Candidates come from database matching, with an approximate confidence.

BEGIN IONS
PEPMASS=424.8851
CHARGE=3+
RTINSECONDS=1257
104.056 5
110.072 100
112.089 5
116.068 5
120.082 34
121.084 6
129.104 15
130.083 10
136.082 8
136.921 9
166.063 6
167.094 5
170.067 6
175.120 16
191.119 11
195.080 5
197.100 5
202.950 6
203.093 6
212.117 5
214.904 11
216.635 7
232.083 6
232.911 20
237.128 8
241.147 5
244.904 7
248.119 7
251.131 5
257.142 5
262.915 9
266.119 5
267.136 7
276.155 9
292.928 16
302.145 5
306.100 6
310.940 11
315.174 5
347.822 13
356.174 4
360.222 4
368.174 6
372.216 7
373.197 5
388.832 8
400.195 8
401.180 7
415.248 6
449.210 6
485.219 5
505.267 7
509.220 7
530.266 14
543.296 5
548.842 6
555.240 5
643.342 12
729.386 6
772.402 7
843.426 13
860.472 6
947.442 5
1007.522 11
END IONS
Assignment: GAHFAELDRTR (0.90)
Modifications: none; Theoretical neutral mass: 1271.6371 Da; Mass error: -2.8 ppm; Intensity explained: 41%; Bonds covered: 4 of 10; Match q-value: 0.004; From protein: DNA repair ATPase (cgR_1776, A0AB72VBL6); Residues: 234-244; Organism: Corynebacterium glutamicum; Precursor neutral mass: 1271.633 Da; Residues the ladder does not order: G1-H3, A5-D8, R9-T10
Marked peaks: {"H immonium": 110.072, "R-NH3 immonium": 112.089, "F immonium": 120.082, "F immonium 13C": 121.084, "y1": 175.120, "y3++": 216.635, "b3-H2O": 248.119, "int(AHF)": 356.174, "y3-NH3": 415.248, "y4-NH3": 530.266, "y5-NH3": 643.342, "y6-NH3": 772.402, "y7-NH3": 843.426, "y7": 860.472, "y8": 1007.522}

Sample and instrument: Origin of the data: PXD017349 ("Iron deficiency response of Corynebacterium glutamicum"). Species: Corynebacterium glutamicum ATCC 13032. The digestion used trypsin. The spectra were recorded on TripleTOF 6600.